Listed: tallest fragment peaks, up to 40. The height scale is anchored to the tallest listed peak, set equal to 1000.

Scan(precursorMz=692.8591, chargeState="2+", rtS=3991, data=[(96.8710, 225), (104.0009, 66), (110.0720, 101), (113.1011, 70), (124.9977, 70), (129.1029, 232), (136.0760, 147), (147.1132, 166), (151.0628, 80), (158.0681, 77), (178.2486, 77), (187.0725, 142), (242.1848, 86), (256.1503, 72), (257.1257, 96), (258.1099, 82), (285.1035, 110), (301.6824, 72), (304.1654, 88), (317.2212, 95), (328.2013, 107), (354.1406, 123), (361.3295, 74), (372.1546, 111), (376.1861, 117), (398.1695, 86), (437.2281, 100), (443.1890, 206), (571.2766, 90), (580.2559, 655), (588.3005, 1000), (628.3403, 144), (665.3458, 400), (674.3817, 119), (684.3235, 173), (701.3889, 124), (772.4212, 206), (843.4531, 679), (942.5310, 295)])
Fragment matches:
147.11 → y(1)
588.30 → y(5)
701.39 → y(6)
772.42 → y(7)
843.45 → y(8)
942.53 → y(9)
187.07 → b(2)
258.11 → b(3)
372.15 → b(5)
443.19 → b(6)
684.32 → b(9)
129.10 → y(1)-H2O
571.28 → y(5)-NH3
354.14 → b(5)-H2O
257.13 → int. AGGA
Assignment: ADAGGAVAAIPENTK, 0.99
Mass error: +3.1 ppm
Explained intensity: 53%
Backbone bonds with an ion: 9 of 14
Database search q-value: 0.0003
Protein match: Target of rapamycin complex 2 subunit AVO1 (AVO1, Q08236)
Protein's organism: Saccharomyces cerevisiae
Observed mass: 1383.704 Da

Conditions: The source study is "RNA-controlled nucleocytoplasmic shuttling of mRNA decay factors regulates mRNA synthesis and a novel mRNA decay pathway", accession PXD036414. Taxonomy: Saccharomyces cerevisiae. Conditions of this sample: treatment: anti-FLAG pull-down (bait Xrn1-FLAG); extract: SDS-PAGE in-gel tryptic digest. The sample was digested using trypsin. Recorded with HCD fragmentation (instrument: Q Exactive).